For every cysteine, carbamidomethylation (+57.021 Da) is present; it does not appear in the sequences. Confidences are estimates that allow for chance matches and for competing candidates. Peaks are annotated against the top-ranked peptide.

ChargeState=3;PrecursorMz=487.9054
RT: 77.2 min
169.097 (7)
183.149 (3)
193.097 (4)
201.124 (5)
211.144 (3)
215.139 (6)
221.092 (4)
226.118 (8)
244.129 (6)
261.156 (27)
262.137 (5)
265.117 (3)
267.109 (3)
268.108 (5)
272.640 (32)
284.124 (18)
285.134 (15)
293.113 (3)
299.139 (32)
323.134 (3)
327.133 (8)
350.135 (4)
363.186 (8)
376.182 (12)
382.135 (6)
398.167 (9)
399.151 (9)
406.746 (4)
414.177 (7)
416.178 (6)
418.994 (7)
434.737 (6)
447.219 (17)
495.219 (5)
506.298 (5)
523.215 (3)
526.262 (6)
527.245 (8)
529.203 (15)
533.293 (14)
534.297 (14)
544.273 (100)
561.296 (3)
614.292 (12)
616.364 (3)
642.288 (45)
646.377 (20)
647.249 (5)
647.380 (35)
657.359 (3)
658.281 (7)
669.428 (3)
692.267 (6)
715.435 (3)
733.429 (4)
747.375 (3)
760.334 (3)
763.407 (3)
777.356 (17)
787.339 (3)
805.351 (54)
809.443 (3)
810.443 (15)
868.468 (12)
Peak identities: y2 at 261.156, y3 at 376.182, y4 at 447.219, y5 at 544.273, y5++ at 272.640, y6 at 657.359, b2 at 285.134, b3 at 414.177, b4 at 529.203, b5 at 642.288, b6 at 805.351, y2-NH3 at 244.129, y5-H2O at 526.262, y5-NH3 at 527.245, b6-H2O at 787.339, a5 at 614.292, a6 at 777.356, int PA at 169.097, int IP-CO at 183.149, int IP at 211.144, int HE at 267.109, int PAD at 284.124, int HED at 382.135, int PADN at 398.167, int HEDL at 495.219
Call: FHEDLYIPADNK (near certain)
Intensity explained: 60% | Cleavages seen: 9 of 11 | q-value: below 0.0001 | Organism: Aquifex aeolicus

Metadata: This sample is of Aquifex aeolicus origin. Recorded for this sample: strain: VF5; material: cells; medium: SME mineral medium with thiosulfate under H2/CO2; time: late exponential phase; extract: total protein extract (5% SDS), S-Trap digestion. Protein cleavage by trypsin. Peptides were fragmented with HCD and the spectra were recorded on Q Exactive.